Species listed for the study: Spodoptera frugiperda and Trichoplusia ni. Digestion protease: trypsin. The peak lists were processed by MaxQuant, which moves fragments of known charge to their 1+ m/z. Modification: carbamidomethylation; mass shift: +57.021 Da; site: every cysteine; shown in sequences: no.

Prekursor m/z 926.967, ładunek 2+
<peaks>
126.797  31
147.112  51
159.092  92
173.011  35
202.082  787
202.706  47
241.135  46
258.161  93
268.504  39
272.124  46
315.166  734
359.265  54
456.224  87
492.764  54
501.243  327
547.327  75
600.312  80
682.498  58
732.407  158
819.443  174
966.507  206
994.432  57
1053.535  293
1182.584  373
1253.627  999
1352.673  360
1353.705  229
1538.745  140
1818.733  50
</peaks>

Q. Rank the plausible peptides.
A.
* SNLWVAESFSGQGMVIK	confident

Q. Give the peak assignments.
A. y12 at 1253.627, b2 at 202.082, b3 at 315.166, y11 at 1182.584, y13 at 1352.673, b4 at 501.243, y10 at 1053.535, y9 at 966.507, y8 at 819.443, y7 at 732.407, y14 at 1538.745, immonium W at 159.092, b5 at 600.312, y5 at 547.327, y3 at 359.265, y1 at 147.112

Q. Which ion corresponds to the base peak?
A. The m/z 1253.627 peak is y12, meaning the last 12 residues (AESFSGQGMVIK), charge 1+.

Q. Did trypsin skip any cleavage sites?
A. There are none.